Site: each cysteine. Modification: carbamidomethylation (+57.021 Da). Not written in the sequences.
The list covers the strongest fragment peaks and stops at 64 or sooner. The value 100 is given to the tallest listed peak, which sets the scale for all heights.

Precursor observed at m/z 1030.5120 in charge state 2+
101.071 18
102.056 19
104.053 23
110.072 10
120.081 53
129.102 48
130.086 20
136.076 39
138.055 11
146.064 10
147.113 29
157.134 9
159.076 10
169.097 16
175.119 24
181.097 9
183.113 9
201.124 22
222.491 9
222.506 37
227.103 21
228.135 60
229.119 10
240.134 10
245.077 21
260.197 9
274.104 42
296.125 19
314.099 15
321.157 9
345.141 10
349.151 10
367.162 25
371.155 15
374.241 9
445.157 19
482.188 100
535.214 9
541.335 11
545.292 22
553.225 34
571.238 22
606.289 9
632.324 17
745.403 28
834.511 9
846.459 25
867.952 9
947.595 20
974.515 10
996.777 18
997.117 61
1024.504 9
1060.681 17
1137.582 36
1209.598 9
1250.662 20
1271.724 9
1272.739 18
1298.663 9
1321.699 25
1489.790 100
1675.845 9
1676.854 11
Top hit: EPSADAPAALYQTIEENIK [0.99]
Chemical formula: C90H142N22O33
Precursor error: -0.7 ppm
Bond coverage: 13 of 18
Protein match: Integral membrane protein 2B (ITM2B, Q9Y287)
Position in protein: 102-120
Taxon: Homo sapiens
Ion assignments: 101.071 Q immonium, 102.056 a1, 129.102 y1-18, 130.086 y1-17, 136.076 Y immonium, 147.113 y1, 159.076 internal SA, 169.097 internal AP, 227.103 b2, 228.135 internal NI, 240.134 internal APA, 260.197 y2, 274.104 internal SAD, 296.125 b3-18, 345.141 internal SADA, 367.162 b4-18, 371.155 internal PSAD, 374.241 y3, 482.188 b5-18, 553.225 b6-18, 571.238 b6, 632.324 y5, 745.403 y6, 846.459 y7, 974.515 y8, 1137.582 y9, 1250.662 y10, 1321.699 y11, 1489.790 y13, 1675.845 y15, 1676.854 y15 isotope

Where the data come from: This sample is of Homo sapiens origin. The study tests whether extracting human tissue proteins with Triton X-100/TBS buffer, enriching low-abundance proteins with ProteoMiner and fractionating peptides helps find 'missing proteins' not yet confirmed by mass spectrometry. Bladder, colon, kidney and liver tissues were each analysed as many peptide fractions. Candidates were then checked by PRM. Sample details: material: bladder tissue; method: LC-MS/MS, Q Exactive HF. The fragmentation method was HCD.